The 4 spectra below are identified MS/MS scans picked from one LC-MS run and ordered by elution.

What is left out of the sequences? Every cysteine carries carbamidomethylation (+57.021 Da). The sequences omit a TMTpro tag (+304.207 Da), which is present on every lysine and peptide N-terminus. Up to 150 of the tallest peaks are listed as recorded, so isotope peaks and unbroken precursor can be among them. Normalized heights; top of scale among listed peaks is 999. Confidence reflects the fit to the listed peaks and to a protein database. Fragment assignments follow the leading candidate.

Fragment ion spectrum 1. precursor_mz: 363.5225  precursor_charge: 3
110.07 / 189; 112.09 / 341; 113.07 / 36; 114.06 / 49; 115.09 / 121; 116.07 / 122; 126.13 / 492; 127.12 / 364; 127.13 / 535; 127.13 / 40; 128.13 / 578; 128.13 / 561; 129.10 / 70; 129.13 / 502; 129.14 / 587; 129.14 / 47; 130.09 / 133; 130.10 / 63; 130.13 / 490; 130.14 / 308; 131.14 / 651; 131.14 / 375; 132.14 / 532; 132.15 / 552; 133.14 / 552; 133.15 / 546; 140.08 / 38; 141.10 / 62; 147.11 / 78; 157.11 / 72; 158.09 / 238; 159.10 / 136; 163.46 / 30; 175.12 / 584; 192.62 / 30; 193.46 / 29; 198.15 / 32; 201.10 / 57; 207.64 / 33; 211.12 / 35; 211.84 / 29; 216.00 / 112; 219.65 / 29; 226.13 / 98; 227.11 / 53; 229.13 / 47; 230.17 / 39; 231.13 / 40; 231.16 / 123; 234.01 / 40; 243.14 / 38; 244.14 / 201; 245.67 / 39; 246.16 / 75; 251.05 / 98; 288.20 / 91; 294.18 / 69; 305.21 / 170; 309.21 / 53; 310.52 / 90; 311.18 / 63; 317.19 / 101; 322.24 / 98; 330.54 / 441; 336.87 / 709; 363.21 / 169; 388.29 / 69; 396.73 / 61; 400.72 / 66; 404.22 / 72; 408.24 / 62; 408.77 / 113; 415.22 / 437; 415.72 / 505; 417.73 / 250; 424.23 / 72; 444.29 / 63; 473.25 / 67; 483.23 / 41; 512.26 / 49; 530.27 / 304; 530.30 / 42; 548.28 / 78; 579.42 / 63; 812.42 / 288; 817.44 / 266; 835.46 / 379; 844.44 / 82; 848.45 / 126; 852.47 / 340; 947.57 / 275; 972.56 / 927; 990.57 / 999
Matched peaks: y_1 +R 175.12 | y_2 +A 246.16 | y_3 +A 317.19 | y_3 2+ 159.10 | y_4 +S 404.22 | b_1 2+ +R 231.16 | y_1-H2O 157.11 | y_1-NH3 158.09 | y_2-NH3 229.13 | y_5-H3PO4 473.25 | y_6-H3PO4 530.27 | b_3-H3PO4 2+ 294.18 | Imm-R-NH3 112.09 | cleaved tag 305.21 | reporter ion 126.13 | reporter ion 127.12 | reporter ion 127.13 | reporter ion 127.13 | reporter ion 128.13 | reporter ion 128.13 | reporter ion 129.13 | reporter ion 129.14 | reporter ion 129.14 | reporter ion 130.13 | reporter ion 130.14 | reporter ion 131.14 | reporter ion 131.14 | reporter ion 132.14 | reporter ion 132.15 | reporter ion 133.14 | reporter ion 133.15
Proposed sequence: RGS(+79.97)SAAR (high, 99%)
Theoretical neutral mass: 1087.5460 Da
Matched intensity: 52%
Bonds covered: 5 of 6
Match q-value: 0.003
Observed mass: 1087.546 Da

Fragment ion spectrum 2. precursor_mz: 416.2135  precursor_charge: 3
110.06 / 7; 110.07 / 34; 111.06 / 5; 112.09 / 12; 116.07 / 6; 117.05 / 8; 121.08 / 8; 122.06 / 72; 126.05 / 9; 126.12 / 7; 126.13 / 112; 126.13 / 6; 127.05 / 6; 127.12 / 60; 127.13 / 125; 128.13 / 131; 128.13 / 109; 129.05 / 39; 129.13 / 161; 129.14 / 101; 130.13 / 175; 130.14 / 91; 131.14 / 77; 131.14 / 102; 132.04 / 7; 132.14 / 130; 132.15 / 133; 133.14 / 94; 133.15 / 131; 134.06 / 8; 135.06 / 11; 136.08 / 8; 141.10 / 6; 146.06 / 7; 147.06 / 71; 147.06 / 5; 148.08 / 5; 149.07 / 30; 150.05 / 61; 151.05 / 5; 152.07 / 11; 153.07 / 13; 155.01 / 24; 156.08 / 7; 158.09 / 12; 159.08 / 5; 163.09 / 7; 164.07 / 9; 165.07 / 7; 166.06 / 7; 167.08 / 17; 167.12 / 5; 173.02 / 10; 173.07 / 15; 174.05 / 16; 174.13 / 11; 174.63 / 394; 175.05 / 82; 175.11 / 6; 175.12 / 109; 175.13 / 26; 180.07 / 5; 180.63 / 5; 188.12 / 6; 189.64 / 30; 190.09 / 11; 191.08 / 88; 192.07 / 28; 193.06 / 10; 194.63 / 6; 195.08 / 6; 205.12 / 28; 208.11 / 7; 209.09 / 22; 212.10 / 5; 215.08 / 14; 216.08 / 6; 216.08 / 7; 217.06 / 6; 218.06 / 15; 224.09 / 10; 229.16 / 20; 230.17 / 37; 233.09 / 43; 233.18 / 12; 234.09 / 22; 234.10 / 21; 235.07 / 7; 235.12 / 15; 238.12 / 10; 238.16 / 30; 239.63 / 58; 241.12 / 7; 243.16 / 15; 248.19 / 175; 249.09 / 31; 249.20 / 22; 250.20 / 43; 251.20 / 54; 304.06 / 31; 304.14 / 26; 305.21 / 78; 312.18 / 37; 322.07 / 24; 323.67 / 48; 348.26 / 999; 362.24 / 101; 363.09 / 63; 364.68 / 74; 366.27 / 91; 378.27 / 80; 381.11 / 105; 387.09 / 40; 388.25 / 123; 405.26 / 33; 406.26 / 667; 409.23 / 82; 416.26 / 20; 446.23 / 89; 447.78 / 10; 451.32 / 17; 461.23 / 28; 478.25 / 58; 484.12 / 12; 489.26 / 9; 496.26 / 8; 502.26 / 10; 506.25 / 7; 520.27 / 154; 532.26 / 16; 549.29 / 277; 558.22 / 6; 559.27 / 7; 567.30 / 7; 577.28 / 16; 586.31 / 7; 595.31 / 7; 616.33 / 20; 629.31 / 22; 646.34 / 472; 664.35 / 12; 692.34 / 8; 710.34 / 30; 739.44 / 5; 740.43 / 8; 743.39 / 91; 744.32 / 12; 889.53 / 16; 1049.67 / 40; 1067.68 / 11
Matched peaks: y_1 +R 175.12 | y_2 +H 312.18 | y_3 +P 409.23 | y_3 2+ 205.12 | y_6 +PAS(+79.97) 744.32 | b_1 +T 406.26 | y_1-NH3 158.09 | y_4-H3PO4 478.25 | y_4-H2O 558.22 | y_4-H3PO4 2+ 239.63 | y_5-H3PO4 549.29 | y_6-H3PO4 646.34 | y_6-H3PO4 2+ 323.67 | y_7-H3PO4 743.39 | b_5-H3PO4 740.43 | a_1 378.27 | Imm-H 110.07 | Imm-R-NH3 112.09 | cleaved tag 305.21 | reporter ion 126.12 | reporter ion 126.13 | reporter ion 126.13 | reporter ion 127.12 | reporter ion 127.13 | reporter ion 128.13 | reporter ion 128.13 | reporter ion 129.13 | reporter ion 129.14 | reporter ion 130.13 | reporter ion 130.14 | reporter ion 131.14 | reporter ion 131.14 | reporter ion 132.14 | reporter ion 132.15 | reporter ion 133.14 | reporter ion 133.15
Proposed sequence: TPPAS(+79.97)PHR (high, 99%)
Theoretical neutral mass: 1245.6192 Da
Matched intensity: 48%
Bonds covered: 5 of 7
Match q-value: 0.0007
Observed mass: 1245.619 Da

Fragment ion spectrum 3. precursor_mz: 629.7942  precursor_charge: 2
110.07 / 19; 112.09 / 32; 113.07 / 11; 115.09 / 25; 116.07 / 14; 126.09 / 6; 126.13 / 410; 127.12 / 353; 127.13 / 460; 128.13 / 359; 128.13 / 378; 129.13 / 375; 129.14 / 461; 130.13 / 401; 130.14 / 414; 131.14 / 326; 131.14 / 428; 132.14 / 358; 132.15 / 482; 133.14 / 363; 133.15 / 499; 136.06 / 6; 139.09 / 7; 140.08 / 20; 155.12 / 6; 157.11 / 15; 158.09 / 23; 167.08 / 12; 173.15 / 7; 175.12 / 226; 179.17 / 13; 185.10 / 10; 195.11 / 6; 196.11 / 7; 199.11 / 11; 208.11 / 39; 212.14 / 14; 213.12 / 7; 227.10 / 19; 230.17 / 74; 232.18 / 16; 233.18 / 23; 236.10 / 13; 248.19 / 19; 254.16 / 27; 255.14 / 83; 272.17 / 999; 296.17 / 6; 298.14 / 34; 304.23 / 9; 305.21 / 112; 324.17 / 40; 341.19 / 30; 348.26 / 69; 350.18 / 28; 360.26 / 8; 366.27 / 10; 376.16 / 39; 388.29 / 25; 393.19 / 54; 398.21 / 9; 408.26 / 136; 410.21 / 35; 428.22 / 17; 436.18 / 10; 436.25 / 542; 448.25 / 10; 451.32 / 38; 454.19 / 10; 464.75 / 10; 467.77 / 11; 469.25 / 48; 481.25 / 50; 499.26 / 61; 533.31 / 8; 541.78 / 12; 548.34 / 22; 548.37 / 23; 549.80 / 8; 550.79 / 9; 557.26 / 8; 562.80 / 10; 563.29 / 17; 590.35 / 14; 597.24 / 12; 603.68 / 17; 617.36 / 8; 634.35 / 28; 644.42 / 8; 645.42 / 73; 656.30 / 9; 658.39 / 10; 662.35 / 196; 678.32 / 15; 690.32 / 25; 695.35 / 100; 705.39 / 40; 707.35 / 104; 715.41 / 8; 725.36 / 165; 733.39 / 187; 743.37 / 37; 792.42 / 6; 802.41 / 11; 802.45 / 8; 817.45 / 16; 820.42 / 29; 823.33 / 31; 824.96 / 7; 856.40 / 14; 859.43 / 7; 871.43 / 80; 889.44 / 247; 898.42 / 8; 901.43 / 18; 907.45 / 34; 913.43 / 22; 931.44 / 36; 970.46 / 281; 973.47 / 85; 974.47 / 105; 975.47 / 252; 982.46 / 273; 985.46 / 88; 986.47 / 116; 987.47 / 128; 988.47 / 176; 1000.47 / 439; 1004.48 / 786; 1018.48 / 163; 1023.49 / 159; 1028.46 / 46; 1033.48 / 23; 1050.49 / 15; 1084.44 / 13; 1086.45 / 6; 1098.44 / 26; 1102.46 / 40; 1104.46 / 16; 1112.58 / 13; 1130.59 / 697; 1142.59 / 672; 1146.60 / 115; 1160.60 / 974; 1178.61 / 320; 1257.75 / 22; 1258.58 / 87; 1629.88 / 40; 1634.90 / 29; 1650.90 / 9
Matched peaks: y_1 +R 175.12 | y_2 +P 272.17 | y_5 +ASS(+79.97) 597.24 | y_7 +PE 823.33 | b_1 +M 436.25 | b_2 +P 533.31 | b_3 +E 662.35 | b_4 +A 733.39 | b_5 +S 820.42 | y_1-H2O 157.11 | y_1-NH3 158.09 | y_2-H2O 254.16 | y_2-NH3 255.14 | y_3-H3PO4 341.19 | y_4-H3PO4 428.22 | y_5-H3PO4 499.26 | y_7-H3PO4 725.36 | b_5-H2O 802.41 | b_6-H3PO4 889.44 | a_1 408.26 | a_3 634.35 | a_4 705.39 | a_5 792.42 | prec 1258.58 | internal-PEA 298.14 | Imm-R-NH3 112.09 | cleaved tag 305.21 | reporter ion 126.13 | reporter ion 127.12 | reporter ion 127.13 | reporter ion 128.13 | reporter ion 128.13 | reporter ion 129.13 | reporter ion 129.14 | reporter ion 130.13 | reporter ion 130.14 | reporter ion 131.14 | reporter ion 131.14 | reporter ion 132.14 | reporter ion 132.15 | reporter ion 133.14 | reporter ion 133.15
Proposed sequence: MPEASS(+79.97)PR (high, 99%)
Theoretical neutral mass: 1257.5749 Da
Matched intensity: 55%
Bonds covered: 7 of 7
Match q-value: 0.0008
From protein: Monoglyceride lipase (Mgll, Q8R431)
Observed mass: 1257.574 Da

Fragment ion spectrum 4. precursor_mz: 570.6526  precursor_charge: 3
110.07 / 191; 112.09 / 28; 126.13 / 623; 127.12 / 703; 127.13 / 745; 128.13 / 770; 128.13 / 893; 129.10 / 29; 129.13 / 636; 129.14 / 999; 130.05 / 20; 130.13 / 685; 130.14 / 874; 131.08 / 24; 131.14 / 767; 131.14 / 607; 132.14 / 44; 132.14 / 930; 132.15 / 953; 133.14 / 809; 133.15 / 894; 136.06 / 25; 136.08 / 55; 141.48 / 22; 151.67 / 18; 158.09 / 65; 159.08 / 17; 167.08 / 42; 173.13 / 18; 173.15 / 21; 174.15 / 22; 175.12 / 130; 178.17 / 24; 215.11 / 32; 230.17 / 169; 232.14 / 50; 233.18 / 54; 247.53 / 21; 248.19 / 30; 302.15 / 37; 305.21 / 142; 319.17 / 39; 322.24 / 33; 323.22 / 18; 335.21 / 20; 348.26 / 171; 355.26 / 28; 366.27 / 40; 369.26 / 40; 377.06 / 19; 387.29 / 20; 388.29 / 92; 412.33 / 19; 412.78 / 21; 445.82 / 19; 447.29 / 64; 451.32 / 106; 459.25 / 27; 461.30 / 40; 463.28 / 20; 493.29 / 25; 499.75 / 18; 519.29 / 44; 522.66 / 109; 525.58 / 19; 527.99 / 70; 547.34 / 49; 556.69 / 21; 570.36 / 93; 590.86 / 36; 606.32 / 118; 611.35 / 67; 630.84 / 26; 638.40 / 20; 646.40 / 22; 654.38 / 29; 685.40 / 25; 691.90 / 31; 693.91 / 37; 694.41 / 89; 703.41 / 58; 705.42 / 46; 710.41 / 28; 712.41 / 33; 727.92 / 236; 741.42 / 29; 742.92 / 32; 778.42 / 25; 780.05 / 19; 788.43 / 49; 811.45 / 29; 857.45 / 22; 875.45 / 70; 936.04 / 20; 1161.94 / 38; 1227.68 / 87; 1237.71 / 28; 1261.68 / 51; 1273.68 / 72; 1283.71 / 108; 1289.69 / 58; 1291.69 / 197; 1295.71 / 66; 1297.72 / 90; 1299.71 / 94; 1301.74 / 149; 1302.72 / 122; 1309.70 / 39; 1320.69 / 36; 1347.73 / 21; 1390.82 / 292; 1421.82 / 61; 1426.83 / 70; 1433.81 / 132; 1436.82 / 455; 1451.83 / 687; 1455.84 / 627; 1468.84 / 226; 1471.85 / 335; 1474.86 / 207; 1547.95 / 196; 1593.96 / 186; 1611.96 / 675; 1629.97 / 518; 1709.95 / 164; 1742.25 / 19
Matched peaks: y_1 +R 175.12 | y_2 +G 232.14 | y_3 +S 319.17 | y_5 +SI 519.29 | y_6 +S 606.32 | b_1 2+ +K 369.26 | b_2 2+ +S 412.78 | y_1-NH3 158.09 | y_2-NH3 215.11 | y_3-NH3 302.15 | y_8-H3PO4 788.43 | y_9-H3PO4 875.45 | b_3-H3PO4 2+ 447.29 | b_5-H3PO4 2+ 547.34 | b_6-H3PO4 2+ 590.86 | b_6-H2O 2+ 630.84 | prec 1709.95 | Imm-R-NH3 112.09 | cleaved tag 305.21 | reporter ion 126.13 | reporter ion 127.12 | reporter ion 127.13 | reporter ion 128.13 | reporter ion 128.13 | reporter ion 129.13 | reporter ion 129.14 | reporter ion 130.13 | reporter ion 130.14 | reporter ion 131.14 | reporter ion 131.14 | reporter ion 132.14 | reporter ion 132.14 | reporter ion 132.15 | reporter ion 133.14 | reporter ion 133.15
Proposed sequence: KSS(+79.97)ISSISGR (fairly high, 90%)
Theoretical neutral mass: 1708.9370 Da
Matched intensity: 60%
Bonds covered: 7 of 9
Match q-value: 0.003
Observed mass: 1708.936 Da

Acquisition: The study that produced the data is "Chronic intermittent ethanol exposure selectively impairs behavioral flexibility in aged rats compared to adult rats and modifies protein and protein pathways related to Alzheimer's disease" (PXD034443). Sample species: Rattus norvegicus. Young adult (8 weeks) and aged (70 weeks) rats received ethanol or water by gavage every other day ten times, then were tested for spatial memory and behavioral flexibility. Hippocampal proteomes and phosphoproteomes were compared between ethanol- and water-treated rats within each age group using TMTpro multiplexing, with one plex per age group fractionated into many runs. Cleavage enzyme: trypsin. Acquisition instrument: Q Exactive HF.